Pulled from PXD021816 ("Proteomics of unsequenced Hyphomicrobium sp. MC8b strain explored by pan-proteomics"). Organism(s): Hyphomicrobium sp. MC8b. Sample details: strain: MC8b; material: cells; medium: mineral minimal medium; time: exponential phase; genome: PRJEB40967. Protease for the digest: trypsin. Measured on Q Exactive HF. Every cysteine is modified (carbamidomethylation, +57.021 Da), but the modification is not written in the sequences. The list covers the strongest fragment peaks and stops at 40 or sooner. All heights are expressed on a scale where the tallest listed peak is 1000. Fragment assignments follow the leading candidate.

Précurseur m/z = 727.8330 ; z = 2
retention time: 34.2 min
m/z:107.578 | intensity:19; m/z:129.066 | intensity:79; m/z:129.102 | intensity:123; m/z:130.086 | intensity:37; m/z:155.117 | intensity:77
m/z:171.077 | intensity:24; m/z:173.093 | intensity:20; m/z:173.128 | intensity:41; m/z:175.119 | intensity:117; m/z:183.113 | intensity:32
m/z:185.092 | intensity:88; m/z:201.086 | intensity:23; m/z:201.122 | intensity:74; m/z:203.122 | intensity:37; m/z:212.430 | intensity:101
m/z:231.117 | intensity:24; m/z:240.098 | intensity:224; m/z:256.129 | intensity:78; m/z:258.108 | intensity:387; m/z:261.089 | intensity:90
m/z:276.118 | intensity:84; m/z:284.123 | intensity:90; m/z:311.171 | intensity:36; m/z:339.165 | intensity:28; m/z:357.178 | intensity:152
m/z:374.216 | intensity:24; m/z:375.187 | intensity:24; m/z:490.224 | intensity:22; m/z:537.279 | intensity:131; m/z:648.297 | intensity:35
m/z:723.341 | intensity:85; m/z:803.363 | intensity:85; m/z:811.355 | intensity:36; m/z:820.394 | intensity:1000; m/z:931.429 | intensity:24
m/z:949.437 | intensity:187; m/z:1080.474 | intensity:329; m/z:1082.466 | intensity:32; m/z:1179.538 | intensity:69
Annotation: 175.119 is y(1) +R, 374.216 is y(3) +AQ, 537.279 is y(4) +Y, 723.341 is y(6) +GE, 820.394 is y(7) +P, 949.437 is y(8) +E, 1080.474 is y(9) +M, 1179.538 is y(10) +V, 276.118 is b(3) +SST, 375.187 is b(4) +V, 803.363 is y(7)-NH3, 931.429 is y(8)-H2O, 258.108 is b(3)-H2O, 357.178 is b(4)-H2O, 173.128 is internal TV-CO, 183.113 is internal TV-H2O, 201.122 is internal TV, 203.122 is internal VM-CO, 231.117 is internal VM, 261.089 is internal ME, 284.123 is internal EPG
Match: SSTVMEPGEYAQR
Confidence: confident, 99%
Error: +0.5 ppm
Matched intensity: 74%
Backbone bonds with an ion: 8 of 12
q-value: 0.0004